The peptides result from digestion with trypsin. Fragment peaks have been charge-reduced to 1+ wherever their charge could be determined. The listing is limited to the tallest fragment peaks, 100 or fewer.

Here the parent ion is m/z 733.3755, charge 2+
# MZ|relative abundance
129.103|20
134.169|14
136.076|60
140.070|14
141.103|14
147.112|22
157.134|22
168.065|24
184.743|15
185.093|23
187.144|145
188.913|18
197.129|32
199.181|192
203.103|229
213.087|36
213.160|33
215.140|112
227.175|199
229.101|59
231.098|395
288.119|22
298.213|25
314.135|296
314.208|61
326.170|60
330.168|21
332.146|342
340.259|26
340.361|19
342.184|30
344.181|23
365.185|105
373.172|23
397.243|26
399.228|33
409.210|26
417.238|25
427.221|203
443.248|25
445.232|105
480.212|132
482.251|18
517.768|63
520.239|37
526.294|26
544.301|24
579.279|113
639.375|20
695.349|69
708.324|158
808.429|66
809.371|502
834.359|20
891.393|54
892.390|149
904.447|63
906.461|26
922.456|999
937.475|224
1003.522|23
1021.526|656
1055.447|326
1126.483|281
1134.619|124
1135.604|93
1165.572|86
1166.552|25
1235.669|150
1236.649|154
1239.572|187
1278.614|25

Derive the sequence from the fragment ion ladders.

Converting the precursor at m/z 733.3755 (2+) to neutral mass gives 1464.736 Da.

y series, C-terminal end first, starting from the mass of water plus a proton (19.018):
y1 147.112: +128.094 = K
y3 365.185: +218.073 = tentatively A + M(+15.99), or M + S, order unknown
y4 480.212: +115.027 = D
y5 579.279: +99.067 = V
y6 708.324: +129.045 = E
y7 809.371: +101.047 = T
y8 922.456: +113.085 = L/I
y9 1021.526: +99.070 = V
y10 1134.619: +113.093 = L/I
y11 1235.669: +101.050 = T
Going from the last y ion to the whole peptide (MH+): 230.07 = tentatively E + T, order unknown

b series, reading in from the N-terminus, initial value a proton (1.007):
b2 231.098: +230.091 = tentatively E + T, or M + V, order unknown
b3 332.146: +101.048 = T
b4 445.232: +113.086 = L/I
b5 544.301: +99.069 = V

These singly charged ions give only part of the sequence: <230.091>TLVLTEVD<218.073>K. L is written for L/I.

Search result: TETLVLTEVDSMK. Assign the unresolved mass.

The gap of 230.091 is TE, calculated 230.090.
The gap of 218.073 is SM, calculated 218.073.
Peptide mass: 1464.738 Da (calculated).

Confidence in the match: confident, 99%
What each peak is:
mz,ion
147.112,y1
365.185,y3
480.212,y4
579.279,y5
708.324,y6
809.371,y7
922.456,y8
1021.526,y9
1134.619,y10
1235.669,y11
231.098,b2
332.146,b3
445.232,b4
544.301,b5
129.103,y1-H2O
904.447,y8-H2O
1003.522,y9-H2O
213.087,b2-H2O
314.135,b3-H2O
427.221,b4-H2O
526.294,b5-H2O
639.375,b6-H2O
203.103,a2
417.238,a4
187.144,int. TL-CO
197.129,int. TL-H2O
213.160,int. LV
215.140,int. TL
314.208,int. TLV
326.170,int. ETL-H2O
330.168,int. TEV
344.181,int. ETL
443.248,int. ETLV